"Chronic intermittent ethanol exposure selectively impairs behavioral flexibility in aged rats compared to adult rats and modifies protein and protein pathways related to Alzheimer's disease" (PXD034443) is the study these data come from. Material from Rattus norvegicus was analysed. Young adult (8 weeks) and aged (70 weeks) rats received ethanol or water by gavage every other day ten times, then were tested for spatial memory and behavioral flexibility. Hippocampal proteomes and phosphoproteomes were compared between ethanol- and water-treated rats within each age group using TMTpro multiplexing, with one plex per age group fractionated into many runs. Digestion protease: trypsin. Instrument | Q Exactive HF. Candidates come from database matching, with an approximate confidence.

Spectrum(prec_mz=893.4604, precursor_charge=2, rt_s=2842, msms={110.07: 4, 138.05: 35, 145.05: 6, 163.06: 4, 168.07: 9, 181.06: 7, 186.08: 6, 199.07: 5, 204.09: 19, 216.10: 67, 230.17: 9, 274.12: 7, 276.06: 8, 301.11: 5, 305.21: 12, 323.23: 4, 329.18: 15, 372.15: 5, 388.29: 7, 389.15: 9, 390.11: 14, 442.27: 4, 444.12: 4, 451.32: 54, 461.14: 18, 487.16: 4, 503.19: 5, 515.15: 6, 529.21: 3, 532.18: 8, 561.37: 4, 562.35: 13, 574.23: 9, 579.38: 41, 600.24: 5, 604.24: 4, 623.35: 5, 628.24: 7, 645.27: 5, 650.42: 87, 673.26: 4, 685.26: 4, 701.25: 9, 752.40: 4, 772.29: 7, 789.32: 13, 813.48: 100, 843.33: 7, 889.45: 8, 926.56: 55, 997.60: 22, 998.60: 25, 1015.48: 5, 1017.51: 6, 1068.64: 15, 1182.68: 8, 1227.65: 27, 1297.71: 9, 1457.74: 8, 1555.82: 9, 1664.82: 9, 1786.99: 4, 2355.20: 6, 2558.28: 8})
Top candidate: SQIC(+57.02)DNAALYAQK(+304.21)
Assignment confidence: 0.99
Could also be: none
Elemental formula: C70[13C]7H125N19[15N]2O25S
Calculated mass: 1784.9052 Da
Backbone bonds with an ion: 11 of 12
Protein: Exportin-2 (Cse1l, A0ABK0L107)
Position in protein: 269-281
Observed mass: 1784.906 Da
What each peak is: b2-NH3 (199.07); b2 (216.10); int(IC(+57.02)) (274.12); int(C(+57.02)D) (276.06); int(DNA) (301.11); intact tag (305.21); b3 (329.18); int(DNAA) (372.15); int(IC(+57.02)D) (389.15); int(C(+57.02)DN) (390.11); y1 (451.32); int(C(+57.02)DNA) (461.14); int(IC(+57.02)DN) (503.19); y2-H2O (561.37); y2-NH3 (562.35); y2 (579.38); b5 (604.24); y3 (650.42); b6-NH3 (701.25); b7-NH3 (772.29); b7 (789.32); y4 (813.48); b8-NH3 (843.33); y5 (926.56); y6 (997.60); y6 iso1 (998.60); y7 (1068.64); y8 (1182.68); y9 (1297.71); y10 (1457.74)